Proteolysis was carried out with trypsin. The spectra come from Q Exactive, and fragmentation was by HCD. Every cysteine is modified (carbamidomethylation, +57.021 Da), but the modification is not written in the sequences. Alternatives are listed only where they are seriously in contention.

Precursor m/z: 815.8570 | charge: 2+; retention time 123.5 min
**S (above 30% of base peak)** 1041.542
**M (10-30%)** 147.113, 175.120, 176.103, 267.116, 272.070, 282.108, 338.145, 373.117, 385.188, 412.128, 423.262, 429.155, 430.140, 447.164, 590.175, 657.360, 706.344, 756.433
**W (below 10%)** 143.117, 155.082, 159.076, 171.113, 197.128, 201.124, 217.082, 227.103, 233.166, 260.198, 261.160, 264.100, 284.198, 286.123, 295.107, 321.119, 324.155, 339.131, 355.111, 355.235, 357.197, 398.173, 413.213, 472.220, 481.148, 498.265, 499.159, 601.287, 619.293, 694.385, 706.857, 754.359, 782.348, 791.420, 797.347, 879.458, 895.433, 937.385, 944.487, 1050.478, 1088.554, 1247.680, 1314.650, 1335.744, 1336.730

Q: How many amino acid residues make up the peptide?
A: Residue count: 14.

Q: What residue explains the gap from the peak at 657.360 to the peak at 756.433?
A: That is a gap of 99.073, so it matches valine (V) (residue mass 99.068).

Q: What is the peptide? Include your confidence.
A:
- [-17.0265]-QCTGCPGMVSFYIK, probability 99%

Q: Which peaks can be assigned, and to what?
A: [(147.113, "y1"), (155.082, "internal-PG"), (159.076, "internal-TG"), (260.198, "y2"), (272.070, "b2"), (286.123, "internal-PGM"), (355.111, "b3-H2O"), (373.117, "b3"), (385.188, "internal-PGMV"), (398.173, "internal-SFY"), (412.128, "b4-H2O"), (423.262, "y3"), (430.140, "b4"), (472.220, "internal-PGMVS"), (590.175, "b5"), (601.287, "y10^2"), (619.293, "internal-PGMVSF"), (657.360, "y5"), (756.433, "y6"), (944.487, "y8"), (1041.542, "y9")]

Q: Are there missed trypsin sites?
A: No site was missed.

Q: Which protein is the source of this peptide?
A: Cystathionine gamma-lyase (Cth, P18757), residues 305 to 318.

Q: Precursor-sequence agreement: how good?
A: The computed m/z is 815.8568; the error is therefore +0.3 ppm.